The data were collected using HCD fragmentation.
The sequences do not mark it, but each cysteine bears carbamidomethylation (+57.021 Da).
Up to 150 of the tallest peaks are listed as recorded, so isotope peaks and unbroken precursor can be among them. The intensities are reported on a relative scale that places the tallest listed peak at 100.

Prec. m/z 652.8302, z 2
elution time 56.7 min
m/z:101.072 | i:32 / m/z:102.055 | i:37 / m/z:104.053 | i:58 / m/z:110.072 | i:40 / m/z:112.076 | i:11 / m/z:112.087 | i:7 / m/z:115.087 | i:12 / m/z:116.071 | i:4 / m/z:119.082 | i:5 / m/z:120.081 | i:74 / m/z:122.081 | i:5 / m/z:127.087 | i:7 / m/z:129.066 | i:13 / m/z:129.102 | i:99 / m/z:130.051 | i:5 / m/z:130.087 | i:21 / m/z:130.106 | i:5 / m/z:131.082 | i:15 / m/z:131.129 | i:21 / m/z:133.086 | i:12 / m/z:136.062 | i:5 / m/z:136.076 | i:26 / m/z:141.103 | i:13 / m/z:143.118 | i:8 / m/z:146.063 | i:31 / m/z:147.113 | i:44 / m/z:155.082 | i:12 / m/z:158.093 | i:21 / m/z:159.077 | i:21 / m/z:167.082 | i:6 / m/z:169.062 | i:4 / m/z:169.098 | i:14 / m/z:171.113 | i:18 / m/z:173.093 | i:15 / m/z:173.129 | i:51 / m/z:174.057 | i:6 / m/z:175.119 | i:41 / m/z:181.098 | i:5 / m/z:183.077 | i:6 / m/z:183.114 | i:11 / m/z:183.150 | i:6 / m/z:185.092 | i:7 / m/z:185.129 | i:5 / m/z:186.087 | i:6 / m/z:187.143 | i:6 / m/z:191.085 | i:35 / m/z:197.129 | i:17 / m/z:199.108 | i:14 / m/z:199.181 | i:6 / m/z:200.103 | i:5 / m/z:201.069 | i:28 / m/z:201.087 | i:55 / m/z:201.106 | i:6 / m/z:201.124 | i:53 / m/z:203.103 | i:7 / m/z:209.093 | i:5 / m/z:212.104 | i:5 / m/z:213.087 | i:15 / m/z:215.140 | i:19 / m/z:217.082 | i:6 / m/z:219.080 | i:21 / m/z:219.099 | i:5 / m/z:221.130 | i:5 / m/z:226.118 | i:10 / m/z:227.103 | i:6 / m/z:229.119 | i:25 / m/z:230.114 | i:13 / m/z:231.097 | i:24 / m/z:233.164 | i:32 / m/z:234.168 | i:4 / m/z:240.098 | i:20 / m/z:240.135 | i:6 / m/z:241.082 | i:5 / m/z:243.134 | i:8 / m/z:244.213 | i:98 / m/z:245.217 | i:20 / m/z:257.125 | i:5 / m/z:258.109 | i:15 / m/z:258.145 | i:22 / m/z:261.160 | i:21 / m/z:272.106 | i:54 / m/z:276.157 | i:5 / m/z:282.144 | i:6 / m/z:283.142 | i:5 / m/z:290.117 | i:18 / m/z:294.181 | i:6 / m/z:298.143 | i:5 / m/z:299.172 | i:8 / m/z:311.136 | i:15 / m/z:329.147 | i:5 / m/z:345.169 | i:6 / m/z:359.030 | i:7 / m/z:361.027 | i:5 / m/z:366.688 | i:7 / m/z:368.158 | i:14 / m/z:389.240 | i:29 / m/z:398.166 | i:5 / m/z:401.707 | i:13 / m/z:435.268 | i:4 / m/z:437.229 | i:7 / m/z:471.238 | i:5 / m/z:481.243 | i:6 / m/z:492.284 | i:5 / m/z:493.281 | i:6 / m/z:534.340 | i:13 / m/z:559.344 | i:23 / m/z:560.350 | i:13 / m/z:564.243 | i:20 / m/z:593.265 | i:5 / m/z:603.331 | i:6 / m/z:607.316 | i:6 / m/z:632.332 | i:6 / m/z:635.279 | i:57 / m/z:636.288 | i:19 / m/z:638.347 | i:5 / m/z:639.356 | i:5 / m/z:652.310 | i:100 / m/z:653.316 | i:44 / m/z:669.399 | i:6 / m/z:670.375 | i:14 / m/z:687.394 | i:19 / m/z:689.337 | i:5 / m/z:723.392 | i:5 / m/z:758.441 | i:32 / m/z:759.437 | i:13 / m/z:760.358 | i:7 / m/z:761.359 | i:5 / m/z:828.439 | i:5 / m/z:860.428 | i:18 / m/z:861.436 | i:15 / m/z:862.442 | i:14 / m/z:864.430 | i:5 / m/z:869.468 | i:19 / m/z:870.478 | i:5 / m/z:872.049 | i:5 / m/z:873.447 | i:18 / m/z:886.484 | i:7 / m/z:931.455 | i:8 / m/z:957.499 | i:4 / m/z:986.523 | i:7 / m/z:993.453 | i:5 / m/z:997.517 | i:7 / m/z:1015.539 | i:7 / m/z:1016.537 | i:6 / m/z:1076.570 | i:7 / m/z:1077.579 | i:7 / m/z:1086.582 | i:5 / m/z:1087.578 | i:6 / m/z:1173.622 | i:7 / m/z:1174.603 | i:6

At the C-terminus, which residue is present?
Lysine [K].

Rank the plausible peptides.
MSAEQAQGLLEK - 99%

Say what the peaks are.
imm(Q) 101.072
imm(E) 102.055
imm(M) 104.053
y1-H2O 129.102
y1-NH3 130.087
y1-H2O isotope 130.106
y1 147.113
a2 191.085
b2-H2O 201.069
b2 219.080
internal AQG 257.125
y2-H2O 258.145
b3-H2O 272.106
y2 276.157
b3 290.117
internal QGL 299.172
internal AEQ-H2O 311.136
internal AEQ 329.147
y3 389.240
y5 559.344
y5 isotope 560.350
y6-H2O 669.399
y6-NH3 670.375
y6 687.394
y7 758.441
y8-NH3 869.468
y8-NH3 isotope 870.478
y9 1015.539
y9 isotope 1016.537
y10 1086.582
y10 isotope 1087.578
y11 1173.622